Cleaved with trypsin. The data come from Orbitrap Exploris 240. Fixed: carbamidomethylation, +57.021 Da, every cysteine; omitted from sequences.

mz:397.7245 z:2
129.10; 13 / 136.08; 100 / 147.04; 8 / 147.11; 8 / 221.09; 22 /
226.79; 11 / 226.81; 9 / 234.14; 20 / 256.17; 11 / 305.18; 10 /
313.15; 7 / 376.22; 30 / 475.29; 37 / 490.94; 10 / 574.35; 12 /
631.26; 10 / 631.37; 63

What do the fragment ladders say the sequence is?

The neutral mass is 793.434 Da for the 2+ precursor at m/z 397.7245.

The y-ion series, read from the C-terminus, with a start of 19.018 (water plus a proton):
y1 147.11: +128.09 = K
y2 234.14: +87.03 = S
y3 305.18: +71.04 = A
y4 376.22: +71.04 = A
y5 475.29: +99.07 = V
y6 574.35: +99.06 = V
y7 631.37: +57.02 = G
From the final y ion to the full peptide (MH+): 163.07 = Y

So the match is YGVVAASK, and its mass works out to 793.433 Da.

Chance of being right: 99%
Interpreted peaks: 147.11 = y1, 234.14 = y2, 305.18 = y3, 376.22 = y4, 475.29 = y5, 574.35 = y6, 631.37 = y7, 221.09 = b2, 129.10 = y1-H2O, 256.17 = internal-GVV, 136.08 = immonium Y